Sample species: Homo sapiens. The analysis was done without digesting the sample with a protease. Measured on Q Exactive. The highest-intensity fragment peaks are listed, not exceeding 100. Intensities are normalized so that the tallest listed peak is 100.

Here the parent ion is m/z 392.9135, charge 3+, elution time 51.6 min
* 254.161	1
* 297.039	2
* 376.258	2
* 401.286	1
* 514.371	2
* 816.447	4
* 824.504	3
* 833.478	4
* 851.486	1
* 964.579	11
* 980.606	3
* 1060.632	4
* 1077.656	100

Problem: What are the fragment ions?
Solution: y3 at 401.29 | y4 at 514.37 | y6 at 824.50 | y7 at 980.61 | y8 at 1077.66 | y8-NH3 at 1060.63 | internal-PR at 254.16 | internal-PRFYIR at 833.48

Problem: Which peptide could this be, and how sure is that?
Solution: VPRFYIRIL (very high)

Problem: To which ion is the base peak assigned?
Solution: It is y8 at m/z 1077.656: the last 8 residues (PRFYIRIL), charge 1+.

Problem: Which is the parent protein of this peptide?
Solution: Eukaryotic translation initiation factor 3 subunit C-like protein (EIF3CL, B5ME19), residues 102 to 110 (not unique: other genes encoding it, 1).

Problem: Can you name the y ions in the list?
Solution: y3, y4, y6, y7 and y8.